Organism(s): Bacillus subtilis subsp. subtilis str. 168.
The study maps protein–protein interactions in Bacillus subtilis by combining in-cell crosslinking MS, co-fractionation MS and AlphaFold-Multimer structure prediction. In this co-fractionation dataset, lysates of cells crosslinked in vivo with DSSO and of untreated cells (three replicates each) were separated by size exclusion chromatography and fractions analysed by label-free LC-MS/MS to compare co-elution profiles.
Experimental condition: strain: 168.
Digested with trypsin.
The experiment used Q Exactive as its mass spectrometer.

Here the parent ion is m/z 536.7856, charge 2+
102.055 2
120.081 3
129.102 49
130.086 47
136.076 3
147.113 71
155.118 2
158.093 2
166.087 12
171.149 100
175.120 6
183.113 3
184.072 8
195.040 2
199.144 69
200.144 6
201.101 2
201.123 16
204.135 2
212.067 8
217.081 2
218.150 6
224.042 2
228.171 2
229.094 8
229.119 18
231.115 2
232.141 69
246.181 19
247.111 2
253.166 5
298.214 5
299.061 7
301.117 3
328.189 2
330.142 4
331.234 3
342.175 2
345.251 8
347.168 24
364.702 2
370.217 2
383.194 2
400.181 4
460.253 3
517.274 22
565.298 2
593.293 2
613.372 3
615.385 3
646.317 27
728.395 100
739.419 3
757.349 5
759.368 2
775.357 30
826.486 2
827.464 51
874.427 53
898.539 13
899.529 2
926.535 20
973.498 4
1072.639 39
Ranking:
#1 VVVEEGIN[Deamidated]GR (99%)
Modified residues: deamidation on N8; Calculated mass: 1071.5560 Da; Error: +0.6 ppm; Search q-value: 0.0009; Order not fixed by the main ion series: none
Peak assignments: [(171.149, "a_2"), (232.141, "y_2"), (199.144, "b_2"), (874.427, "y_8"), (775.357, "y_7"), (646.317, "y_6"), (347.168, "y_3"), (517.274, "y_5"), (229.119, "int(VE)"), (201.123, "int(VE-CO)"), (175.120, "y_1"), (757.349, "y_7-H2O"), (298.214, "b_3"), (973.498, "y_9"), (330.142, "y_3-NH3"), (460.253, "y_4"), (158.093, "y_1-NH3"), (328.189, "int(VVE)"), (102.055, "immonium E")]